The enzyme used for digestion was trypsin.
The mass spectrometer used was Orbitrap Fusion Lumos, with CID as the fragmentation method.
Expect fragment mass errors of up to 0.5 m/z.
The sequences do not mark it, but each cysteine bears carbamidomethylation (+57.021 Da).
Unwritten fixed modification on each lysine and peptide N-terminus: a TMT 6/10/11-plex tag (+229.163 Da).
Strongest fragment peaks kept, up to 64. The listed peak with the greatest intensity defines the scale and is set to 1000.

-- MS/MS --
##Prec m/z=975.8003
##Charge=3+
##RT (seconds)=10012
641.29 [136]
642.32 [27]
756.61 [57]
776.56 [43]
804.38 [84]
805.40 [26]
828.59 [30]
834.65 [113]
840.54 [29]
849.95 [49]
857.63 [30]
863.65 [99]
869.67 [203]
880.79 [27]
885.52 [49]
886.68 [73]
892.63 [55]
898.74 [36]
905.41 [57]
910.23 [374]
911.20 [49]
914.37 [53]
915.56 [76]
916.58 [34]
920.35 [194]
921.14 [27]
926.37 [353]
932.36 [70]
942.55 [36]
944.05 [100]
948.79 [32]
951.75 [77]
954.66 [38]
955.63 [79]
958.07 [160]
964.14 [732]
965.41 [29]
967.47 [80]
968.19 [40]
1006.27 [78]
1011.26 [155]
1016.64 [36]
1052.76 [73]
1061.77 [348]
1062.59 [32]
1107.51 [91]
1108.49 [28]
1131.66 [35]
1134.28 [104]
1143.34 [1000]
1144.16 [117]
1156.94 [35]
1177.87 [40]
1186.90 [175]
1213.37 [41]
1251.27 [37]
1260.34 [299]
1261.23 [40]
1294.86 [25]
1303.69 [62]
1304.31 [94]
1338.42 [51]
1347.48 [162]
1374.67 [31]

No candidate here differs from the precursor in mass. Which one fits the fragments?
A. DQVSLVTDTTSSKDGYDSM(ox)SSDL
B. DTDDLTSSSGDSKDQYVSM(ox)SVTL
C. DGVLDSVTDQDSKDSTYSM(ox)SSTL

C

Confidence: secure
What each peak is: {"y6": 641.29, "y6 M+1": 642.32, "y12++": 776.56, "y7": 804.38, "y7 M+1": 805.40, "y8": 905.41, "b13++": 910.23, "b7": 915.56, "b7 M+1": 916.58, "y15++": 955.63, "b14++": 967.47, "b15++": 1011.26, "b8": 1016.64, "b16++": 1061.77, "y10": 1107.51, "y10 M+1": 1108.49, "b9": 1131.66, "b17-H2O++": 1134.28, "b17++": 1143.34, "b18++": 1186.90, "b19++": 1260.34, "b20++": 1303.69, "b21++": 1347.48, "b11": 1374.67}